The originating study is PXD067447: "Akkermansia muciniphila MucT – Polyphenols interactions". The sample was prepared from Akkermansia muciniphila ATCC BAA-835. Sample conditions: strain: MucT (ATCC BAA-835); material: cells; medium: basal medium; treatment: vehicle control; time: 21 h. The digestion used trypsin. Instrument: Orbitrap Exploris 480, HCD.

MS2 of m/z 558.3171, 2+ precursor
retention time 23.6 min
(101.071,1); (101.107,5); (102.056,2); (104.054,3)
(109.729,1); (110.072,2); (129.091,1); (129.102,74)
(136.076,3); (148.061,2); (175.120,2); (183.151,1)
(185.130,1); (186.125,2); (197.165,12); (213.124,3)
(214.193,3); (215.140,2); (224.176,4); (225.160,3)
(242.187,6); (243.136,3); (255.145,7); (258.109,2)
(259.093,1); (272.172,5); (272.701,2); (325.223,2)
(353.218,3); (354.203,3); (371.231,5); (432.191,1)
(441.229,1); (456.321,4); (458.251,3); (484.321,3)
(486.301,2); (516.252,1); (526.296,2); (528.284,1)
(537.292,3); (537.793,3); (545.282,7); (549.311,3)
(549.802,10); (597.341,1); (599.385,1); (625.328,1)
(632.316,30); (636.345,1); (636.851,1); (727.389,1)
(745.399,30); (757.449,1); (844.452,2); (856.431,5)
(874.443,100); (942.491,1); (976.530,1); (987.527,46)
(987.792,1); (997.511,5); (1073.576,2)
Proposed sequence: KIEISSWPR
Match confidence: 99%
Close rivals: none close
Modified residues: none
Intensity explained: 66%
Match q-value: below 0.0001
From protein: Chloramphenicol acetyltransferase (Amuc_0333, B2UMW6)
Taxon: Akkermansia muciniphila
Observed mass: 1114.620 Da
Peak labels: {"a1": 101.107, "Imm-E": 102.056, "y1": 175.120, "a2": 214.193, "internal IE-CO": 215.140, "b2-H2O": 224.176, "b2-NH3": 225.160, "b2": 242.187, "internal IE": 243.136, "y2-NH3": 255.145, "y2": 272.172, "b3-H2O": 353.218, "b3-NH3": 354.203, "b3": 371.231, "y3-NH3": 441.229, "y3": 458.251, "y4": 545.282, "p-H2O 2+": 549.311, "p-NH3 2+": 549.802, "y5": 632.316, "y6-H2O": 727.389, "y6": 745.399, "b7": 844.452, "y7-H2O": 856.431, "y7": 874.443, "y8": 987.527}